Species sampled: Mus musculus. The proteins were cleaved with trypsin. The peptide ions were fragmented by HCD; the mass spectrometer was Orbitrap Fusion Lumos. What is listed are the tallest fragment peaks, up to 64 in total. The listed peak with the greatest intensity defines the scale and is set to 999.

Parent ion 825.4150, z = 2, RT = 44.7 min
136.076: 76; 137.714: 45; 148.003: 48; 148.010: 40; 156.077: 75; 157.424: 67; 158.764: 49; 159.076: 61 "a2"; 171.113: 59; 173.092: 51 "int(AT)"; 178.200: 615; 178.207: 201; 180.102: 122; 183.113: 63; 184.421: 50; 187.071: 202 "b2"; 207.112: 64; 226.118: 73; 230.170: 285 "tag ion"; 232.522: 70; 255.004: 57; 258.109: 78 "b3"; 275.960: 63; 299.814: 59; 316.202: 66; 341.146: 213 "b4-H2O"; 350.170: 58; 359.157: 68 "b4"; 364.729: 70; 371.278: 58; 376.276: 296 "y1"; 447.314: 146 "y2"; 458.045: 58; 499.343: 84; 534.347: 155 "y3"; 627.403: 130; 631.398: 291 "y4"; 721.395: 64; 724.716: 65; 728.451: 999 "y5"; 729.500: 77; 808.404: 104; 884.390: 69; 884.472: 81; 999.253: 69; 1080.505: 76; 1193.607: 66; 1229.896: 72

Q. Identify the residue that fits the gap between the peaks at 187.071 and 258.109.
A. Gap 71.038: alanine (A), residue mass 71.037.

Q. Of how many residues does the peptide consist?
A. Peptide length = 14 residues.

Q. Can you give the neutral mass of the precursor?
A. 1648.815 Da. Working: subtract the proton mass 1.00728 from the m/z, then multiply by 2.

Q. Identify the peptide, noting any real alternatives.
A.
1. GEATVSFDDPPSAK(tmt) (0.99)

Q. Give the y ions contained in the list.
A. y1, y2, y3, y4 and y5.

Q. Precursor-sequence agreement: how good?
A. m/z (calc) = 825.4146; error = +0.4 ppm.